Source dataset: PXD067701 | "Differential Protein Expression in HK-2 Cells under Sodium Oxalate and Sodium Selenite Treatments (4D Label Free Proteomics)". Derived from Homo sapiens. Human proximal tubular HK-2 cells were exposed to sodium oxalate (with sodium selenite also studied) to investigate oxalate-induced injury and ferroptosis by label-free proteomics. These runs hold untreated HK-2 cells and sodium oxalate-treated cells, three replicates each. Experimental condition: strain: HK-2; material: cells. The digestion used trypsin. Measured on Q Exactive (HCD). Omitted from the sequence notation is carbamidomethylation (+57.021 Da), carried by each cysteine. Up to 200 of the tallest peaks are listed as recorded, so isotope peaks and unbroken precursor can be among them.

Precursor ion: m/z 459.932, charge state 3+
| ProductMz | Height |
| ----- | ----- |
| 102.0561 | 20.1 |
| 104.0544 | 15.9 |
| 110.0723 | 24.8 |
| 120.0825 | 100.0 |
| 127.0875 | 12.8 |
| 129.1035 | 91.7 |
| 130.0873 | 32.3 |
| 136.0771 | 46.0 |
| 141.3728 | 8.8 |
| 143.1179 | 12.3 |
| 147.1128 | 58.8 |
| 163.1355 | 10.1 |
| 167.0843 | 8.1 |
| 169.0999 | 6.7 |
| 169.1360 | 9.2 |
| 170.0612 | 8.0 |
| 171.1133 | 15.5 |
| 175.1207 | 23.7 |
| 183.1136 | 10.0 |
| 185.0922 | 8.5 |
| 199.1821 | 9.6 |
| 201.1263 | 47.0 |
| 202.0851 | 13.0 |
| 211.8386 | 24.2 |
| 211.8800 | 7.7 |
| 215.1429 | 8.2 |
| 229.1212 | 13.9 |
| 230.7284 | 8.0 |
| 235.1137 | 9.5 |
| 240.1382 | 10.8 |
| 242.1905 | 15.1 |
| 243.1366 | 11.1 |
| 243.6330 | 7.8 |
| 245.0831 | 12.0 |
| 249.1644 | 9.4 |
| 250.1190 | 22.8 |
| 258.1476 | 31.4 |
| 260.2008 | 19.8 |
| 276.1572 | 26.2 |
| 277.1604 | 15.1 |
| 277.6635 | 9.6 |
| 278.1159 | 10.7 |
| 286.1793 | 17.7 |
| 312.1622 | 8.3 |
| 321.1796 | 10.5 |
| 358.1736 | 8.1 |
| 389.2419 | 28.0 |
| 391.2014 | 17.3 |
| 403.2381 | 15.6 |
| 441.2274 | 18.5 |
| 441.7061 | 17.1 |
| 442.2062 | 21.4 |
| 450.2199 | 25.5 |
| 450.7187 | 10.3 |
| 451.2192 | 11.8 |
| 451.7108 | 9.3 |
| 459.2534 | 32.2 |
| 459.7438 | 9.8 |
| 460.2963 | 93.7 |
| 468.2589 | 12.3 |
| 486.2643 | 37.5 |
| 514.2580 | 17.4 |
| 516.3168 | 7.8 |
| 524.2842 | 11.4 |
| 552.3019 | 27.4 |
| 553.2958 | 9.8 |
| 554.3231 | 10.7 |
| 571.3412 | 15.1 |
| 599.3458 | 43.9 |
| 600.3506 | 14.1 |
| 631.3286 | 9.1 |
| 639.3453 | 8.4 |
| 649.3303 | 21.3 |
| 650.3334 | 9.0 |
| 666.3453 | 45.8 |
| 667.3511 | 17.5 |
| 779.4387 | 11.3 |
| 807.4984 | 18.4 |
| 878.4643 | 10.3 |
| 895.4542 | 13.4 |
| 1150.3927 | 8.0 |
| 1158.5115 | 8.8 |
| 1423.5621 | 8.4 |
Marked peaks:
y1-H2O	129.1035
y1	147.1128
immonium Y	136.0771
y5	666.3453
b5	599.3458
b4	486.2643
y1-NH3	130.0873
y2-H2O	258.1476
y3	389.2419
y4	552.3019
y2	276.1572
y5-NH3	649.3303
immonium E	102.0561
y5 iso1	667.3511
int(LNY)	391.2014
b2	242.1905
b5 iso1	600.3506
y6	779.4387
b4-NH3(2+)	235.1137
y5-NH3 iso1	650.3334
b4(2+)	243.6330
Interpretation: LKEDILNYLEK, 99%
PTMs: none; Formula: C63H104N14O20; Theoretical neutral mass: 1376.7551 Da; Bond coverage: 8 of 10; Measured neutral mass: 1376.774 Da; Termini: one end was not made by the enzyme; Residues whose order the peaks leave open: L1-K2, E3-D4